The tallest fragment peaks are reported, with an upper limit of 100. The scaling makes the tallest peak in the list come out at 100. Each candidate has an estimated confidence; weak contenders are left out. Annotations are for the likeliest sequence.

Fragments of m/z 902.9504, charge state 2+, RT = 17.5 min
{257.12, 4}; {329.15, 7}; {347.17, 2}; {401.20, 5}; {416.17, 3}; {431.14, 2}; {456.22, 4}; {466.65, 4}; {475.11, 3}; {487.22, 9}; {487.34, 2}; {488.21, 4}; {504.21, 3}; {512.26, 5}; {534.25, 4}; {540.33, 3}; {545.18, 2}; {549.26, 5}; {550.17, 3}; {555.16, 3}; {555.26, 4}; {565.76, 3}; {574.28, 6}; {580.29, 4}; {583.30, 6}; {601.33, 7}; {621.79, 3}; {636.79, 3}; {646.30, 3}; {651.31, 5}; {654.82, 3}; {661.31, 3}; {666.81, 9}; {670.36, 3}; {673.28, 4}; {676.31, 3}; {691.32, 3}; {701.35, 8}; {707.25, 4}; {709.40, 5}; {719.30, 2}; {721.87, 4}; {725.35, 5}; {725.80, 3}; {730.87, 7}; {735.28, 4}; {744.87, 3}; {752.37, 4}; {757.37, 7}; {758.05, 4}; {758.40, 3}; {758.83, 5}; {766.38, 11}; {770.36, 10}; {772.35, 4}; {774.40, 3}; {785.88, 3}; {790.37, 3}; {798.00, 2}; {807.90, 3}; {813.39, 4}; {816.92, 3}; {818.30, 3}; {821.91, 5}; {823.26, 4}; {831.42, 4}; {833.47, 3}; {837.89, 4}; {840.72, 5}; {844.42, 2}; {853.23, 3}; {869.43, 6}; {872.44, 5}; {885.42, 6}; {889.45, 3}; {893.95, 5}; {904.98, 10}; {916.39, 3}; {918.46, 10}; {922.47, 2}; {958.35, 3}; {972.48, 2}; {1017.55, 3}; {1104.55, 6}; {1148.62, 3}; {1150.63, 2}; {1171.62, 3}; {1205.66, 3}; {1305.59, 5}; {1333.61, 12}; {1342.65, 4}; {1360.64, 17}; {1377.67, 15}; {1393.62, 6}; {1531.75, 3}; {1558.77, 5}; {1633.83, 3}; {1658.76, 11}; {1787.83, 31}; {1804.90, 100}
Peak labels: 574.28 -> y5; 661.31 -> y6 +S; 790.37 -> y7 +E; 918.46 -> y8 +K; 1104.55 -> y10 +SV; 816.92 -> y15^2; 416.17 -> b4; 487.22 -> b5 +A; 701.35 -> b7 +LT; 1360.64 -> b13; 329.15 -> y3-NH3; 772.35 -> y7-H2O; 807.90 -> y15-H2O^2; 770.36 -> b8-H2O; 869.43 -> b9-H2O; 1342.65 -> b13-H2O; 721.87 -> b14-NH3^2; 757.37 -> b15-NH3^2; 893.95 -> prec-H2O^2; 1804.90 -> prec
Call: TAQDALTSVKESEVAQQ, probability 99%
Formula: C74H125N21O31; Monoisotopic mass: 1803.8850 Da; Error: +0.7 ppm; Intensity explained: 37%; Termini: one end was not made by the enzyme

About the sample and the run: This sample is of Sus scrofa domesticus origin. Sample details: material: wound fluid from dressing; time: 24 hours post infection (day 1); extract: endogenous peptides (30 kDa filtrate). Enzyme used for proteolysis: trypsin. Mass spectrometer used: timsTOF HT.